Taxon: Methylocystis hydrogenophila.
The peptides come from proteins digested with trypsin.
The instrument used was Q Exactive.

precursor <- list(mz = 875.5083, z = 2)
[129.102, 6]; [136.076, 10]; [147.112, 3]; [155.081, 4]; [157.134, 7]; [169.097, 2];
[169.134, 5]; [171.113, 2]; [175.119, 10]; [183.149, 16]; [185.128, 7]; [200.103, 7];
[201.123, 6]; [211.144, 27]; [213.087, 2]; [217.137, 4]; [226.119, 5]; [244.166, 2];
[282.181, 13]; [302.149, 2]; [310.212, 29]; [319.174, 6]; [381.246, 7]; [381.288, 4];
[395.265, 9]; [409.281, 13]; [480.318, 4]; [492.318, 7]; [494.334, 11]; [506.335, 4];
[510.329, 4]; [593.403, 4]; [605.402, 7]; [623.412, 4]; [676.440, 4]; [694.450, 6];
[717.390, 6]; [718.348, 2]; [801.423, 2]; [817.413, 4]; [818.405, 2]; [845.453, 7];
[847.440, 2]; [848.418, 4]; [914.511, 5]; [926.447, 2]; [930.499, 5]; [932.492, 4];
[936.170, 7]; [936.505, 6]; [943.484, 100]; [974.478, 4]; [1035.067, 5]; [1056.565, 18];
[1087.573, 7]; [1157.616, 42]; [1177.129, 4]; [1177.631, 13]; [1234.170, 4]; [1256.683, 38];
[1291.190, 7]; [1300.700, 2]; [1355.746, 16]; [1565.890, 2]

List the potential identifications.
ALPLVVTLPESVEQVR
Match probability: 99%
Close rivals: none

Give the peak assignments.
157.134 [a2], 175.119 [y1], 183.149 [internal LP-CO], 185.128 [b2], 201.123 [internal VT], 211.144 [internal LP], 282.181 [b3], 310.212 [internal PLV], 395.265 [b4], 409.281 [internal PLVV], 494.334 [b5], 510.329 [internal PLVVT], 593.403 [b6], 623.412 [internal PLVVTL], 676.440 [b7-H2O], 694.450 [b7], 717.390 [y6], 943.484 [y8], 1056.565 [y9], 1157.616 [y10], 1256.683 [y11], 1355.746 [y12], 1565.890 [y14]

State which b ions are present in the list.
b2, b3, b4, b5, b6 and b7.

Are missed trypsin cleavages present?
Missed cleavages: none.

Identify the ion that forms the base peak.
The signal at m/z 943.484 corresponds to y8, namely the last 8 residues (PESVEQVR), charge 1+.